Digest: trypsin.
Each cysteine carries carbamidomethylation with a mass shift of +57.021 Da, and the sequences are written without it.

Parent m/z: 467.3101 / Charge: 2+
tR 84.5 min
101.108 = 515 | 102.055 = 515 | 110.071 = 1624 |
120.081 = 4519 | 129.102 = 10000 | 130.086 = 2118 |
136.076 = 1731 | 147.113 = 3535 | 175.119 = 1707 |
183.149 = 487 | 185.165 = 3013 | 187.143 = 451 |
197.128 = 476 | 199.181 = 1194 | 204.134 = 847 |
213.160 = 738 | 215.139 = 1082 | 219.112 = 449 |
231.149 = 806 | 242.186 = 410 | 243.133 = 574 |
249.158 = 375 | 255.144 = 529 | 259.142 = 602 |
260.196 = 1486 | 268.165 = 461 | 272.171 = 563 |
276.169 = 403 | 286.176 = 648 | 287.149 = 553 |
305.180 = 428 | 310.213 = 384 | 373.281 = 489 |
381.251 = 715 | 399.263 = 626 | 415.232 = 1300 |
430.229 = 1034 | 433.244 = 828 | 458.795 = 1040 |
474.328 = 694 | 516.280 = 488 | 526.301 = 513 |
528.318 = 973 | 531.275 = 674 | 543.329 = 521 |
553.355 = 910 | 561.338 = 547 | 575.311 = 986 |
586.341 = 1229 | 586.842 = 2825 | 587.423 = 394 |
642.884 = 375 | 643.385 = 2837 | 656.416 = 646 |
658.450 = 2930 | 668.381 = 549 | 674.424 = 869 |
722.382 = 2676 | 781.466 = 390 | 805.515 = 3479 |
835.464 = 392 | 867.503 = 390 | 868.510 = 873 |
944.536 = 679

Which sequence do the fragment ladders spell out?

The precursor appears at m/z 467.3101 with charge 2+; its neutral mass is 932.606 Da.

y series, C-terminal residue first, counted from water plus a proton (19.018):
y1 147.113: +128.095 = K
y2 260.196: +113.083 = L/I
y3 373.281: +113.085 = L/I
y4 474.328: +101.047 = T
y6 658.450: +184.122 = a gap (could be A + L/I, in either order)
y7 805.515: +147.065 = F
Step from the final y ion to the whole peptide (MH+): 128.10 = K

b ions in order from the N-terminus, measured from a proton (1.007):
b2 276.169: +275.162 = a gap (could be F + K, in either order)
b? 561.338: +285.169 = a gap of unknown composition
b? 674.424: +113.086 = L/I
Whole peptide (MH+, less water) minus the last b ion: 241.18 = a gap (could be K + L/I, in either order)

That gives KF<184.122>TLLK; these steps do not settle the rest. Mass does not tell L from I, so L stands for either.

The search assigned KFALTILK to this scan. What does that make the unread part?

184.122: AL, 184.121 by calculation
The peptide's calculated mass is 932.606 Da.

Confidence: near certain
Labelled peaks: a1 (101.108); Imm-F (120.081); y1-H2O (129.102); y1-NH3 (130.086); y1 (147.113); y2-H2O (242.186); b2-NH3 (259.142); y2 (260.196); ALT-H2O internal (268.165); b5-H2O++ (272.171); b2 (276.169); ALT internal (286.176); y3 (373.281); ALTI internal (399.263); FALT internal (433.244); precursor-NH3++ (458.795); y4 (474.328); b5-H2O (543.329); b5 (561.338); b6-H2O (656.416); y6 (658.450); b6 (674.424); y7 (805.515)